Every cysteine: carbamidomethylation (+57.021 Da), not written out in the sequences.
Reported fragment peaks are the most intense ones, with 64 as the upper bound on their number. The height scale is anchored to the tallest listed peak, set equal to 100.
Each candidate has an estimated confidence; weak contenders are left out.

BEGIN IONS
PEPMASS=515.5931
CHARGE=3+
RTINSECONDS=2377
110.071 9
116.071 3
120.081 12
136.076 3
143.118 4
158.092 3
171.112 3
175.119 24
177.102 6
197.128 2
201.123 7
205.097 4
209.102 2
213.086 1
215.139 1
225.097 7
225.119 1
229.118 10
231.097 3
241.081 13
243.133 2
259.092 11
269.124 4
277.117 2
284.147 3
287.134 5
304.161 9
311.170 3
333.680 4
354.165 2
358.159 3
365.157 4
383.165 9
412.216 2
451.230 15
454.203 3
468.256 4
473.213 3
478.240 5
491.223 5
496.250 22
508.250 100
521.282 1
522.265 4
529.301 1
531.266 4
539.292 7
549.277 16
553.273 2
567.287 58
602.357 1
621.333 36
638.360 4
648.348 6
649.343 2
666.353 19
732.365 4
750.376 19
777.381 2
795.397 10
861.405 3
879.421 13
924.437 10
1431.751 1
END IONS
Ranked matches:
#1 HSSALAVEELGFER, probability 0.99
Modified residues: none | Formula: C67H105N19O23 | Monoisotopic mass: 1543.7631 Da | Protein's organism: Homo sapiens | Neutral mass: 1543.757 Da
Explained peaks: y1 at 175.12, y2 at 304.16, y3 at 451.23, y4 at 508.25, y5 at 621.33, y5^2+ at 311.17, y6 at 750.38, y7 at 879.42, b2 at 225.10, b4 at 383.17, b5 at 496.25, b6 at 567.29, b6^2+ at 284.15, b7 at 666.35, b7^2+ at 333.68, b8 at 795.40, b9 at 924.44, y1-NH3 at 158.09, y2-NH3 at 287.13, y4-NH3 at 491.22, y6-H2O at 732.37, y7-H2O at 861.41, b4-H2O at 365.16, b5-H2O at 478.24, b6-H2O at 549.28, b7-H2O at 648.35, b8-H2O at 777.38, a5 at 468.26, a6 at 539.29, a7 at 638.36, internal AV-CO at 143.12, internal AV at 171.11, internal GF-CO at 177.10, internal VE-CO at 201.12, internal GF at 205.10, internal EL-CO at 215.14, internal VE at 229.12, internal EE-CO at 231.10, internal EE-H2O at 241.08, internal EL at 243.13, internal EE at 259.09, internal FE at 277.12, internal VEE at 358.16, imm(H) at 110.07, imm(F) at 120.08

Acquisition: The sample derives from Homo sapiens. Fragmentation type: HCD.